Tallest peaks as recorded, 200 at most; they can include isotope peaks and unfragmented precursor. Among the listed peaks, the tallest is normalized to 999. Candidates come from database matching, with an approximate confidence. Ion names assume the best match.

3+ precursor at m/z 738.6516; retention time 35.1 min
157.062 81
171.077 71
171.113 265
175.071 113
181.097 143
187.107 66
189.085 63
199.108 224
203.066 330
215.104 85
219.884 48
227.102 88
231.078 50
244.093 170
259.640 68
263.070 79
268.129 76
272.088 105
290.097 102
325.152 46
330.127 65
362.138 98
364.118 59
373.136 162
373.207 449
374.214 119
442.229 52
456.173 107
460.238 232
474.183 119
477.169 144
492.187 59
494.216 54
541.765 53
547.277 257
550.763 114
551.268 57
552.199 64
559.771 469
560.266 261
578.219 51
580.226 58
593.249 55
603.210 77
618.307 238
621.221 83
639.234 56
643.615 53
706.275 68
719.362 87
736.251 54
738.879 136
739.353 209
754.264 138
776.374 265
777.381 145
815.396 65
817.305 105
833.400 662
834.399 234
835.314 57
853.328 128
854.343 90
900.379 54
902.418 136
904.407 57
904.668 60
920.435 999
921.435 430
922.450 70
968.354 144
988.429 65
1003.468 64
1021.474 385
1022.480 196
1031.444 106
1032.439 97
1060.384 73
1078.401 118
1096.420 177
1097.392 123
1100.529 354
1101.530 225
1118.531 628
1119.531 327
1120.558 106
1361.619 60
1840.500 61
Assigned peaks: 373.207 -> y3, 187.107 -> y3(2+), 460.238 -> y4, 547.277 -> y5, 618.307 -> y6, 719.362 -> y7, 776.374 -> y8, 833.400 -> y9, 920.435 -> y10, 1021.474 -> y11, 1118.531 -> y12, 559.771 -> y12(2+), 1361.619 -> y14, 203.066 -> b2, 290.097 -> b3, 492.187 -> b5, 639.234 -> b6, 754.264 -> b7, 853.328 -> b8, 968.354 -> b9, 1096.420 -> b10, 442.229 -> y4-H2O, 815.396 -> y9-H2O, 902.418 -> y10-H2O, 1003.468 -> y11-H2O, 1100.529 -> y12-H2O, 550.763 -> y12-H2O(2+), 272.088 -> b3-H2O, 373.136 -> b4-H2O, 474.183 -> b5-H2O, 621.221 -> b6-H2O, 736.251 -> b7-H2O, 835.314 -> b8-H2O, 1078.401 -> b10-H2O, 175.071 -> a2, 171.077 -> ST-H2O internal, 171.113 -> PT-CO internal, 181.097 -> PT-H2O internal, 189.085 -> ST internal, 199.108 -> PT internal, 215.104 -> DV internal, 227.102 -> PE internal, 244.093 -> DQ internal, 263.070 -> M[Oxidation]D internal, 330.127 -> DVD internal, 362.138 -> M[Oxidation]DV internal, 364.118 -> TM[Oxidation]D internal, 374.214 -> y3 isotope, 551.268 -> y12-H2O(2+) isotope, 777.381 -> y8 isotope, 834.399 -> y9 isotope, 921.435 -> y10 isotope, 1022.480 -> y11 isotope, 1101.530 -> y12-H2O isotope, 1119.531 -> y12 isotope
Peptide matches:
* SDSTTM[Oxidation]DVDQPTSGGTASSPEK, probability 99%
Modified residues: oxidation on M6
Calculated mass: 2212.9278 Da
Mass error: +2.3 ppm
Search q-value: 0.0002
Protein: HSP70-5 (RvY_17642-1, A0A1D1W3L0)
Protein positions: 575-596
Measured neutral mass: 2212.933 Da
Stretches of unproven order: S1-D2, P20-K22

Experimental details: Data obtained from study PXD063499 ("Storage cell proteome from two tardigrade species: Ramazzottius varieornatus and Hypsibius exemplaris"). Organisms in this study: Ramazzottius varieornatus and Hypsibius exemplaris. Sample conditions: material: storage cells; treatment: starved 48 h. Digest: trypsin. Tandem mass spectra were obtained on Orbitrap Exploris 480 by means of HCD fragmentation.